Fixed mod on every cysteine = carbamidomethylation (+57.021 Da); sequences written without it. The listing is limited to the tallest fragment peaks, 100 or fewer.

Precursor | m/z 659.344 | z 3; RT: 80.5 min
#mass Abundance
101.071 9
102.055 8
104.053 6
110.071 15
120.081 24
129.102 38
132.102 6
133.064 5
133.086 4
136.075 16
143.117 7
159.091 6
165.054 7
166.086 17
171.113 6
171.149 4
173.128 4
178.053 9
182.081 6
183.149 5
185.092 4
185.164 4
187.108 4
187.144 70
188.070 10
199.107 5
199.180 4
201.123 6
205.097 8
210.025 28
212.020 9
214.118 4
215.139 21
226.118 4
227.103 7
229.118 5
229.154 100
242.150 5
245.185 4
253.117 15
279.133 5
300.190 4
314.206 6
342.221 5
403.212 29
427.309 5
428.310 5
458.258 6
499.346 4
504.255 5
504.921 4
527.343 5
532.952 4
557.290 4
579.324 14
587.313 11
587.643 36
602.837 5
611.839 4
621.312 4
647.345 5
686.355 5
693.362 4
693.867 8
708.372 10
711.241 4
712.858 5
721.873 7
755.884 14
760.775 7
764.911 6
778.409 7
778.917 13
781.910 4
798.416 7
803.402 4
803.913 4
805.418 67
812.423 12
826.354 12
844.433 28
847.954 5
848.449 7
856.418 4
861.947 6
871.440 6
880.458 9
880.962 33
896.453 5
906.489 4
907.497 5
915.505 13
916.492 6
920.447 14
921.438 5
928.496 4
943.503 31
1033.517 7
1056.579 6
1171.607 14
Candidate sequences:
* LGRVMETGVIDPEIQRY (0.99)
Modified residues: none | Calculated monoisotopic mass: 1975.0197 Da | Backbone bonds with an ion: 8 of 16 | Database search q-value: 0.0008 | Protein: Contactin-associated protein 1 (CNTNAP1, P78357) | Species: Homo sapiens | Order not fixed by the main ion series: L1-G2, R3-G8, I14-R16
Identified fragments: 101.071 -> Imm-Q; 102.055 -> Imm-E; 104.053 -> Imm-M; 136.075 -> Imm-Y; 143.117 -> a2; 171.113 -> b2; 182.081 -> y1; 403.212 -> y6^2; 579.324 -> y4; 708.372 -> y5; 805.418 -> y6; 844.433 -> b8; 915.505 -> a9; 920.447 -> y7; 943.503 -> b9; 1056.579 -> b10; 1171.607 -> b11

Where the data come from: Sample origin: Homo sapiens. The enzyme used for digestion was chymotrypsin. Instrument: Q Exactive Plus; fragmentation: HCD.